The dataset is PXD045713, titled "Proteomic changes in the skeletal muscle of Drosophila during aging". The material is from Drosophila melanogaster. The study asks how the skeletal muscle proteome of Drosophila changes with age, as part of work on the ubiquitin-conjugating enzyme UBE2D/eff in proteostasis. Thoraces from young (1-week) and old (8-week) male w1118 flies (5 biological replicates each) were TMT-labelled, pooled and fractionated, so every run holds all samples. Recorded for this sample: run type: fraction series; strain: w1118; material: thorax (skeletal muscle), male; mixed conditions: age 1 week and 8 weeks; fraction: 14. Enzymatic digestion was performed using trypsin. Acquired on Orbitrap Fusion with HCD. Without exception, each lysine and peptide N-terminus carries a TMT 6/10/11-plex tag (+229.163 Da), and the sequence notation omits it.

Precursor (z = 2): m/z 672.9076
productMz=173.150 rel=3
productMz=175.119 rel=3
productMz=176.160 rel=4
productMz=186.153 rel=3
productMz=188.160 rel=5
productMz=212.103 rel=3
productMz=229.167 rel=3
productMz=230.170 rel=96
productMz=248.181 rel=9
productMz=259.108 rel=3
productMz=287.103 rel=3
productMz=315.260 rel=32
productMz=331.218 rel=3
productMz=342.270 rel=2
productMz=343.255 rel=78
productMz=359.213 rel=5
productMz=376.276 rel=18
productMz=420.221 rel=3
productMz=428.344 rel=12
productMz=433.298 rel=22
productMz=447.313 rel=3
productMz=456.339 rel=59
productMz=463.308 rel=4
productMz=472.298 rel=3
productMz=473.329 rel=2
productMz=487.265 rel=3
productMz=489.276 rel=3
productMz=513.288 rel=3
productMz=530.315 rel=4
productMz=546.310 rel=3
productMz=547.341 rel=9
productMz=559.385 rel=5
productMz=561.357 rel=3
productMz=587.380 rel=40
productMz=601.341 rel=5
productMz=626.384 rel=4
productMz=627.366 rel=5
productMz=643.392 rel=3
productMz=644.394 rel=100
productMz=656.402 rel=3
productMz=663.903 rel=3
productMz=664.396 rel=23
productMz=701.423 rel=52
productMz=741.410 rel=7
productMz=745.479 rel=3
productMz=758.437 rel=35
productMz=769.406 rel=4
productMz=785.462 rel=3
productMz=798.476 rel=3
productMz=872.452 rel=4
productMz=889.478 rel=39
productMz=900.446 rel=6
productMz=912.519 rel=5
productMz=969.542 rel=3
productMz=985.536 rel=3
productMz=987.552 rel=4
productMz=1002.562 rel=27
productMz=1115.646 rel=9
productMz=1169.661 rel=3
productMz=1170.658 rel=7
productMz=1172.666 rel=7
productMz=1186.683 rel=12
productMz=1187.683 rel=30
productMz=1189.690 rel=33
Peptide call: LIMNPNGK
How sure: confident
Competing matches: none
Modified residues: only the fixed ones | Molecular formula: C54[13C]8H107N13[15N]2O15S | Precursor mass error: +0.4 ppm | Bond coverage: 7 of 7 | Measured neutral mass: 1343.801 Da
Fragment annotation:
212.103 int(NP)
230.170 intact tag
315.260 a1
343.255 b1
376.276 y1
428.344 a2
433.298 y2
456.339 b2
530.315 y3-17
547.341 y3
559.385 a3
587.380 b3
626.384 y4-18
627.366 y4-17
644.394 y4
663.903 p-18^2+
664.396 p-17^2+
701.423 b4
741.410 y5-17
758.437 y5
798.476 b5
872.452 y6-17
889.478 y6
912.519 b6
969.542 b7
985.536 y7-17
1002.562 y7
Likely co-fragmented peptide: ELEALNAK (2+, m/z 673.41): y2 447.313, b2 472.298, y3 561.357, b3 601.341, y5 745.479, b5 785.462